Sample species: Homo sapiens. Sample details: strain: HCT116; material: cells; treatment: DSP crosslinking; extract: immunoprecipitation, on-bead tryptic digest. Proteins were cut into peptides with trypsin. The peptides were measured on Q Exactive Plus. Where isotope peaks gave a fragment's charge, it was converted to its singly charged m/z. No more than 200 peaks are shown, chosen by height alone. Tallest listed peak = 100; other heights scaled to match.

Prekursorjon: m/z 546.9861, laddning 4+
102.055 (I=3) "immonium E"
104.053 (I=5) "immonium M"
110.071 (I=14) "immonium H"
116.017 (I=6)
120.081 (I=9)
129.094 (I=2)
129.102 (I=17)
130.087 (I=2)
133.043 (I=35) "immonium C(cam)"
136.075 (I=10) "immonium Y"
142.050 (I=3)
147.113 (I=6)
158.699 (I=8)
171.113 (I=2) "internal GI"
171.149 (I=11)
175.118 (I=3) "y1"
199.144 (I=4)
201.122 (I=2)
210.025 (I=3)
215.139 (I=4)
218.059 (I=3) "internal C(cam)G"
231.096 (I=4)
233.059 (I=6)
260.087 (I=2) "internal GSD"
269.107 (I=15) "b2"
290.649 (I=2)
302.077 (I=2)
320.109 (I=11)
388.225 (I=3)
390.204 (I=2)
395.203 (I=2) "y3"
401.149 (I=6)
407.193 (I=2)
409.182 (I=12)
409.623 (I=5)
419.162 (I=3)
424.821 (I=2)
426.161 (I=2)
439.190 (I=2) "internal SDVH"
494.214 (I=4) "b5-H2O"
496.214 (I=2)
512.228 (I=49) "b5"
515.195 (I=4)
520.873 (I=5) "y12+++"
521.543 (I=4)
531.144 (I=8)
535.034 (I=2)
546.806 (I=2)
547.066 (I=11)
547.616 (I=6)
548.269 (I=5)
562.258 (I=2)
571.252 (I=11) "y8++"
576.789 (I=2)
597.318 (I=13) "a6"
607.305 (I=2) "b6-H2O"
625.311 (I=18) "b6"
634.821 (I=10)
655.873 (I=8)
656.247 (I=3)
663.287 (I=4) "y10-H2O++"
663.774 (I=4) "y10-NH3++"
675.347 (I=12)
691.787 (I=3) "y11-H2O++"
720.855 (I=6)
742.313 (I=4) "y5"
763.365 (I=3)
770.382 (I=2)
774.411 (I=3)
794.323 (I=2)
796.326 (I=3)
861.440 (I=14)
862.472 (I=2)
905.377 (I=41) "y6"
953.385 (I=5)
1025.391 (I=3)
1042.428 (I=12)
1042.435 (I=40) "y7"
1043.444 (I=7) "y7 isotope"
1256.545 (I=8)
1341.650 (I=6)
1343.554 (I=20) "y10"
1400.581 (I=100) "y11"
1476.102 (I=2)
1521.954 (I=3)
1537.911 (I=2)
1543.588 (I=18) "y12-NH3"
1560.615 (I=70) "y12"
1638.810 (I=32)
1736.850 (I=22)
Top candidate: MHSVGIC(cam)GSDVHYW(diox)EYGR 0.85 or something else 0.15
Monoisotopic mass: 2183.9153 Da; Mass error: -0.0 ppm; Explained intensity: 59%; Bond coverage: 11 of 17; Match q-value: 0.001; Protein: Sorbitol dehydrogenase (SORD, Q00796); Residues: 39-56; Residues the ladder does not order: M1-H2, S3-G5, S9-D10, W14-E15, Y16-G17